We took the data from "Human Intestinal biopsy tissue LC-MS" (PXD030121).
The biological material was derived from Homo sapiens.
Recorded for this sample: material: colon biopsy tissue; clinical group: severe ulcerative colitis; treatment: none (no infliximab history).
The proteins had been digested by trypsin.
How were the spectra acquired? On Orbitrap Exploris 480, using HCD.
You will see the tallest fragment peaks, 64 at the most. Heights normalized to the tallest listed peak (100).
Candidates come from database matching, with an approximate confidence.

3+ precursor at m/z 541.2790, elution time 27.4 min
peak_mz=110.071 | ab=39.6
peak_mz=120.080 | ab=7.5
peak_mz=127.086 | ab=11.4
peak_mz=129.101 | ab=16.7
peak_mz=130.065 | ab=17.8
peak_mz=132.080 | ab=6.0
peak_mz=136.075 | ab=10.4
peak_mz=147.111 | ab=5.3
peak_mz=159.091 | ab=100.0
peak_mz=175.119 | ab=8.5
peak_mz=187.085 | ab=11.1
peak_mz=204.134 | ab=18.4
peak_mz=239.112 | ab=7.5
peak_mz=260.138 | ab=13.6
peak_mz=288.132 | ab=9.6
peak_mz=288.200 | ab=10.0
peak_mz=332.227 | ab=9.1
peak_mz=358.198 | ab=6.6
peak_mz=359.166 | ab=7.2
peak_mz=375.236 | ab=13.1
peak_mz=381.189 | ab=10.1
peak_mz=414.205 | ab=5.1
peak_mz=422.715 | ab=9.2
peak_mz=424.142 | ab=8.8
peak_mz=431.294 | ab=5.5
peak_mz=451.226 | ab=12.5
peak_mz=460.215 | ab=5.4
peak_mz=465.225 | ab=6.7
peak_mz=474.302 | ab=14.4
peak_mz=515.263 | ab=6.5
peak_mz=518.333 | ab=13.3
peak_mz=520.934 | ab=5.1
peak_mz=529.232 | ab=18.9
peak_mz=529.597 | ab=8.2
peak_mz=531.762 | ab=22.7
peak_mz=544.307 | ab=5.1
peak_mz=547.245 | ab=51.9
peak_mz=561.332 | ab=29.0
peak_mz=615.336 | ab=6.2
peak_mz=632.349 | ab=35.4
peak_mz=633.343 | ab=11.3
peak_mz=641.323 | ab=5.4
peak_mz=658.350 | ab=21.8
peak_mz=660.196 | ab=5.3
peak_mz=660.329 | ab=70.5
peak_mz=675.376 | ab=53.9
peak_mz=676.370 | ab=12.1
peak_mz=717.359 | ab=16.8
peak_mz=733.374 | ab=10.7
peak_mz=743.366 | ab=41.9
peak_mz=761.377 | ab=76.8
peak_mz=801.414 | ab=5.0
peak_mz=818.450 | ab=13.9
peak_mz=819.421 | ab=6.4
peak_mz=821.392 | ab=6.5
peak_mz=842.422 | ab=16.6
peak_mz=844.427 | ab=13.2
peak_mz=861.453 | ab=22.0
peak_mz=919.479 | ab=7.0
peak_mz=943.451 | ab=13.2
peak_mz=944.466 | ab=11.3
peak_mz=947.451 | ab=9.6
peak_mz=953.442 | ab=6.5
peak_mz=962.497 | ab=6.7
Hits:
#1 RSDTSLTWNSVK[Carbamyl]GK, high, 90%
Formula: C68H112N22O24
Precursor error: -4.2 ppm
Protein: Lactotransferrin (LTF, P02788)
Location: 462-475
Taxon: Homo sapiens
Measured neutral mass: 1620.815 Da
Order taken from the database: S2-D3
Peaks accounted for: 159.091 -> W immonium; 761.377 -> b7; 660.329 -> b6; 675.376 -> y6; 547.245 -> b5; 743.366 -> b7-H2O; 561.332 -> y5; 861.453 -> y7; 658.350 -> y6-NH3; 529.232 -> b5-H2O; 204.134 -> y2; 129.101 -> y1-H2O; 474.302 -> y4; 260.138 -> internal TW-CO; 844.427 -> y7-NH3; 375.236 -> y3; 733.374 -> y13²⁺; 381.189 -> b7²⁺; 288.132 -> internal TW; 947.451 -> b8; 422.715 -> y7-NH3²⁺; 359.166 -> b3; 465.225 -> b8-H2O²⁺; 962.497 -> y8; 515.263 -> internal LTWN; 460.215 -> b4; 147.111 -> y1; 544.307 -> y5-NH3